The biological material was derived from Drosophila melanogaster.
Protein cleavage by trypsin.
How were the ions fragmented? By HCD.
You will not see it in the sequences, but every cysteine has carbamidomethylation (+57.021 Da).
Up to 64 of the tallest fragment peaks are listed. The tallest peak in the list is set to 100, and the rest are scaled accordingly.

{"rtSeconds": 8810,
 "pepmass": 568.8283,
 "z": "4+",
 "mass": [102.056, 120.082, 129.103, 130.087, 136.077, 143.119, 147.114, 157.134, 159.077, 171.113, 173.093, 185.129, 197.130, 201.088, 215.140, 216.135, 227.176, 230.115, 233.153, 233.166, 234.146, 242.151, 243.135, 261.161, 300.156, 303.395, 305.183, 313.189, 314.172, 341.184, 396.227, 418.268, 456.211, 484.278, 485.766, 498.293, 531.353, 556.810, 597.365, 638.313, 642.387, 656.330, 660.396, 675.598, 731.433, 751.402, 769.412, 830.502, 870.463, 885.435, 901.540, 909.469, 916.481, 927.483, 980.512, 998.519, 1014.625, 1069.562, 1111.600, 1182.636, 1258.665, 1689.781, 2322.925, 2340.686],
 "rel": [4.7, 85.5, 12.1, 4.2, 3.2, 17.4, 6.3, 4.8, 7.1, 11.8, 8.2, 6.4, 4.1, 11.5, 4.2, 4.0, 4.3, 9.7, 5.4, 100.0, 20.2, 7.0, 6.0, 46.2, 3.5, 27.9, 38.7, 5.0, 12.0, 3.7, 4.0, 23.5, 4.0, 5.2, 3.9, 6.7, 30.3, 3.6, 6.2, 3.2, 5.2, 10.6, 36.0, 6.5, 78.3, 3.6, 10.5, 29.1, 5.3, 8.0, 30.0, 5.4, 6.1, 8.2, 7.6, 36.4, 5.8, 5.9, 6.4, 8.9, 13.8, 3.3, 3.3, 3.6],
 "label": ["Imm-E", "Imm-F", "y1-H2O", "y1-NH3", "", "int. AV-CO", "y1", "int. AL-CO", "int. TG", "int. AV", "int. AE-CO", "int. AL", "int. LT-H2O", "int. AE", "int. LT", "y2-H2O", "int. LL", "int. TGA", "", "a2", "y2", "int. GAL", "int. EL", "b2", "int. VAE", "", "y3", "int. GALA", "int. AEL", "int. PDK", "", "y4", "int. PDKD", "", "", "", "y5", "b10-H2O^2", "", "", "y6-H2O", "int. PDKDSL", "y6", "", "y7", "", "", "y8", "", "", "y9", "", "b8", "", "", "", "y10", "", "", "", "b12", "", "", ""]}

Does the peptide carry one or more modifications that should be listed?
None to report.

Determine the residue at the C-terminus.
Residue: lysine (K).

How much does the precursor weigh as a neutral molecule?
2271.284 Da [(m/z − 1.00728) × 4].

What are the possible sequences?
LFPDKDSLLTGALAVAELIASK
Match confidence: 0.99
Could also be: none in contention

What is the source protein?
Delta(3,5)-Delta(2,4)-dienoyl-CoA isomerase, mitochondrial (Dmel\CG9577, Q9W5W8), residues 232 to 253.